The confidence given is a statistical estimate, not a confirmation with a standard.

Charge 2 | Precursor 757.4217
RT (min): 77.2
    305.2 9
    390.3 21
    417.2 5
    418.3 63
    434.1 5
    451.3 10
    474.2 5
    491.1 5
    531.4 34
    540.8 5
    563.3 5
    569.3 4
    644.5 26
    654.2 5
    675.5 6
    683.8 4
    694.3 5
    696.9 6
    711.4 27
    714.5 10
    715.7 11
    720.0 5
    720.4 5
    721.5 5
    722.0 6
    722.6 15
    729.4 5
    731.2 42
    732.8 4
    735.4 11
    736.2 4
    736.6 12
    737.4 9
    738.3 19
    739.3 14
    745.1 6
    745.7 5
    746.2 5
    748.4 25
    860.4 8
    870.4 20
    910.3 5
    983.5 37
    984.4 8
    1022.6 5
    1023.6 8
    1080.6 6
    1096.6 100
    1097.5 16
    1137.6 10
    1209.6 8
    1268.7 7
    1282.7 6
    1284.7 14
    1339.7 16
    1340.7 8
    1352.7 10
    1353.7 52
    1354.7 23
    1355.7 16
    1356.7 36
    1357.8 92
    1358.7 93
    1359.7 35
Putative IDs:
1. [TMTpro]-IIIDTYGGMAR	99%
Chemical formula: C61[13C]7H113N15[15N]2O19S | Mass error: -0.4 ppm | Matched intensity: 41% | Backbone bonds with an ion: 9 of 10 | Measured neutral mass: 1512.829 Da | Residues the ladder does not order: D4-T5
Fragment annotation: 1096.6 = y10 | 418.3 = b1 | 983.5 = y9 | 531.4 = b2 | 644.5 = b3 | 748.4 = precursor-H2O 2+ | 390.3 = a1 | 870.4 = y8 | 738.3 = y7-NH3 | 1097.5 = y10 isotope | 1339.7 = b10 | 1137.6 = b8 | 1340.7 = b10 isotope | 860.4 = b5 | 1023.6 = b6 | 984.4 = y9 isotope | 1268.7 = b9 | 1080.6 = b7 | 434.1 = y4 | 474.2 = y5-NH3 | 417.2 = y4-NH3 | 654.2 = y6

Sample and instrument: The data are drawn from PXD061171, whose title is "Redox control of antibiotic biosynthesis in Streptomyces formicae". The sample is from Streptomyces formicae. Sample details: material: whole-cell biomass; medium: SFM agar; time: 5 days growth. Proteins were cut into peptides with trypsin. Spectra were acquired by CID fragmentation; the instrument was Orbitrap Eclipse. Fragment masses are of low resolution, good to about 0.5 m/z.